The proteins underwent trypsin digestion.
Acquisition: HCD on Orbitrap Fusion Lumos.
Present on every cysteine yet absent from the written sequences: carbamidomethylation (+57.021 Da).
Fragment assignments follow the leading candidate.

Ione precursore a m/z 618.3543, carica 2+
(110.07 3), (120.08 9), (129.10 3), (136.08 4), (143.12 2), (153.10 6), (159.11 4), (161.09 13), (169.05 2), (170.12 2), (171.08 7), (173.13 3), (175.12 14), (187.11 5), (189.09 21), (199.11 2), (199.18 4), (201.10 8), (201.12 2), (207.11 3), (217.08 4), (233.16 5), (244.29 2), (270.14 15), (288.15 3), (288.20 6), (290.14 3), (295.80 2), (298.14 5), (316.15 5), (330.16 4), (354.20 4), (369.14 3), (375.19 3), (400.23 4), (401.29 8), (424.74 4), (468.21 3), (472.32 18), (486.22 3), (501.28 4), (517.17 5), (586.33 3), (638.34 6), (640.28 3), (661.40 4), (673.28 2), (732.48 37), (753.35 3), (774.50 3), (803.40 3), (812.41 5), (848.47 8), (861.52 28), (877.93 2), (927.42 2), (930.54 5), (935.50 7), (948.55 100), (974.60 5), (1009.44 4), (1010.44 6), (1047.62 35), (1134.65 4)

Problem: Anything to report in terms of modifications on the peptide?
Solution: No, none.

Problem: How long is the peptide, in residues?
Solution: The peptide has 11 residues.

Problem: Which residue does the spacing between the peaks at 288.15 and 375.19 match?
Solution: Difference 87.04, in line with serine (S) (residue mass 87.03).

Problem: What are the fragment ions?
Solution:
m/z 175.12: y1 +R
m/z 288.20: y2 +L
m/z 401.29: y3 +I
m/z 472.32: y4 +A
m/z 732.48: y6 +LF
m/z 861.52: y7 +E
m/z 948.55: y8 +S
m/z 1047.62: y9 +V
m/z 1134.65: y10 +S
m/z 189.09: b2 +TS
m/z 288.15: b3 +V
m/z 375.19: b4 +S
m/z 930.54: y8-H2O
m/z 171.08: b2-H2O
m/z 270.14: b3-H2O
m/z 486.22: b5-H2O
m/z 161.09: a2
m/z 159.11: internal SV-CO
m/z 187.11: internal SV
m/z 217.08: internal SE
m/z 298.14: internal VSE-H2O
m/z 316.15: internal VSE
m/z 330.16: internal SEL
m/z 120.08: imm. F

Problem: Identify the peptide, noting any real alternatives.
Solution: TSVSELFAILR
Estimated probability: 99%

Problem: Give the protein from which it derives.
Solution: CAP-Gly domain-containing linker protein 4 (CLIP4, Q8N3C7), residues 65 to 75.

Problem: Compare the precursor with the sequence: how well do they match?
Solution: Theoretical m/z = 618.3533, thus error = +1.5 ppm.